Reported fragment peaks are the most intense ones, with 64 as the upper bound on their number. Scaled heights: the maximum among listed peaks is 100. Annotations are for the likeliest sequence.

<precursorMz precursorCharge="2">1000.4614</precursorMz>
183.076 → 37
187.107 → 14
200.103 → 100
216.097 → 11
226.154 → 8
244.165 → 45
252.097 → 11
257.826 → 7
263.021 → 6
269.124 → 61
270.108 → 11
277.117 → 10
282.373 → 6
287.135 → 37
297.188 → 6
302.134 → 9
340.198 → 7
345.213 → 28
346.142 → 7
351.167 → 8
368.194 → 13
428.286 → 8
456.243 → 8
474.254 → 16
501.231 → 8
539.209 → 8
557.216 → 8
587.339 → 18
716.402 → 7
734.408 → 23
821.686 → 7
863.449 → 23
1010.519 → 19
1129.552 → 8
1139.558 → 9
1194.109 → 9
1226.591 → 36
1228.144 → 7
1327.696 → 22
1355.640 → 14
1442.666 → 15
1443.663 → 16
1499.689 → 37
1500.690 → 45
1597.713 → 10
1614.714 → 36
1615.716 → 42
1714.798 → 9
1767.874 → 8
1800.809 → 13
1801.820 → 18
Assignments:
- 200.103: b2
- 269.124: b3-H2O
- 1500.690: y13+i
- 244.165: y2
- 1615.716: y14+i
- 287.135: b3
- 183.076: b2-NH3
- 1499.689: y13
- 1614.714: y14
- 1226.591: y10
- 345.213: y3
- 863.449: y7
- 734.408: y6
- 1010.519: y8
- 1801.820: y16+i
- 587.339: y5
- 474.254: y4
- 1443.663: y12+i
- 1442.666: y12
- 1355.640: y11
- 187.107: SV internal
- 368.194: b4-H2O
- 1800.809: y16
- 270.108: b3-NH3
- 216.097: QS internal
- 277.117: EF internal
- 1139.558: y9
- 302.134: SVN(deam) internal
- 456.243: y4-H2O
- 501.231: b5
- 226.154: y2-H2O
- 716.402: y6-H2O
Proposed sequence: AQSVN(deam)GSESEFEFIETPK [99%]
Modifications: deamidation on N5; Calculated monoisotopic mass: 1998.9058 Da; Protein match: sphingolipid C(9)-methyltransferase (CTHT_0071450, G0SFN1); Taxon: Chaetomium thermophilum; Stretches of unproven order: A1-Q2, P17-K18

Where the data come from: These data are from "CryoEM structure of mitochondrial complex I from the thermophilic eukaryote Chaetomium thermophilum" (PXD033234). Taxon: Thermochaetoides thermophila. The sample: material: purified mitochondrial complex I. Digest: trypsin. Instrument used: Orbitrap Fusion Lumos. Fragmentation used: HCD.